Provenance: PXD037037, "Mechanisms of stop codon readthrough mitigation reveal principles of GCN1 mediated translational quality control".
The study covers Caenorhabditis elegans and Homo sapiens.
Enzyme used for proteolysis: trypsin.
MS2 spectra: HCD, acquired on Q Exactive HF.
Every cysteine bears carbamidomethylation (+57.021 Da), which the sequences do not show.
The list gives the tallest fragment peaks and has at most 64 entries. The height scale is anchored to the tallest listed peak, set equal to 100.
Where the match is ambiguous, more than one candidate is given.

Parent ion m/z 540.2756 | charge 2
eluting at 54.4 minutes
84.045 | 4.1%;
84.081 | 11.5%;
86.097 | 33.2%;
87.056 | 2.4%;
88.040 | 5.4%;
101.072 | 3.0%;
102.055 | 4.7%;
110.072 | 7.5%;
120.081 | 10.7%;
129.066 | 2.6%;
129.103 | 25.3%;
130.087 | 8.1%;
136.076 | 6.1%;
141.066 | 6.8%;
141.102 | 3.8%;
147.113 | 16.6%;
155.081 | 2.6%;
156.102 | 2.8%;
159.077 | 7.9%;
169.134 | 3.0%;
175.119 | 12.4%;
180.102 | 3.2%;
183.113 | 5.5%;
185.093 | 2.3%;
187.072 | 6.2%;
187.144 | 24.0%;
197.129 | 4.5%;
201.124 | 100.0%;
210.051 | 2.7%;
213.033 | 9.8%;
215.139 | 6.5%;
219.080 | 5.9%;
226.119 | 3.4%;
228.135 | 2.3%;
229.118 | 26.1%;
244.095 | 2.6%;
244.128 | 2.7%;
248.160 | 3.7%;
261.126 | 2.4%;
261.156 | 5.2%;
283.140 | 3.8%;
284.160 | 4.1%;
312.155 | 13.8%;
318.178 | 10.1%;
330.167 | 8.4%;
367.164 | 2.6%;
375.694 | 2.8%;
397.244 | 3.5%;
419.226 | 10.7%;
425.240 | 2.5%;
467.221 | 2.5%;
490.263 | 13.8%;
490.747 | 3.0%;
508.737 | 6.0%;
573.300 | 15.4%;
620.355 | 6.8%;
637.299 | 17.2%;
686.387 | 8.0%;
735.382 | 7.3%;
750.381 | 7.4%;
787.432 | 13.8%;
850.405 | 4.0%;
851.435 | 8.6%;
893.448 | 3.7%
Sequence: DLTLM[Oxidation]ATGNK (prob. 99%)
Elemental formula: C44H78N12O17S
Monoisotopic mass: 1078.5329 Da
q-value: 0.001
Neutral mass: 1078.537 Da
Order not fixed by the main ion series: D1-L2
Fragment annotation:
ion	m/z
imm K-NH3	84.081
imm L/I	86.097
imm N	87.056
a1	88.040
y1-H2O	129.103
y1-NH3	130.087
int. TG-H2O	141.066
y1	147.113
int. TG	159.077
int. LT-CO	187.144
int. LT-H2O	197.129
a2	201.124
int. LT	215.139
int. M[Oxidation]A	219.080
b2	229.118
y2-NH3	244.128
int. LM[Oxidation]	261.126
y2	261.156
b3-H2O	312.155
y3	318.178
b3	330.167
y7 2+	375.694
y4	419.226
b4-H2O	425.240
y5	490.263
y6-CH4SO	573.300
y6	637.299
y7-CH4SO	686.387
y7	750.381
y8-CH4SO	787.432
y8	851.435